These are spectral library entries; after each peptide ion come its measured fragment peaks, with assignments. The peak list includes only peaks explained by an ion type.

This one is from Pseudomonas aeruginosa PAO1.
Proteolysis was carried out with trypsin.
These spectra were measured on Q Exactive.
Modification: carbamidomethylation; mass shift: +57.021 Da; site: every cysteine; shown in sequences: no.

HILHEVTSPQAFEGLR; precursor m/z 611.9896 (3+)
<peaks>
175.119 [44] (y1)
223.154 [44] (a2)
226.118 [44] (int. PQ)
251.149 [83] (b2)
315.670 [66] (b5^2)
345.222 [37] (y3)
364.233 [11] (b3)
365.203 [27] (b6^2)
406.724 [23] (b7-H2O^2)
450.240 [22] (b8-H2O^2)
450.734 [22] (y8-NH3^2)
459.245 [49] (b8^2)
474.272 [23] (y4)
501.290 [25] (b4)
621.331 [54] (y5)
630.336 [32] (b5)
692.370 [100] (y6)
729.401 [24] (b6)
803.405 [19] (y7-NH3)
820.424 [43] (y7)
917.480 [97] (b8)
1004.519 [16] (y9)
1105.560 [32] (y10)
</peaks>
Probability: 0.99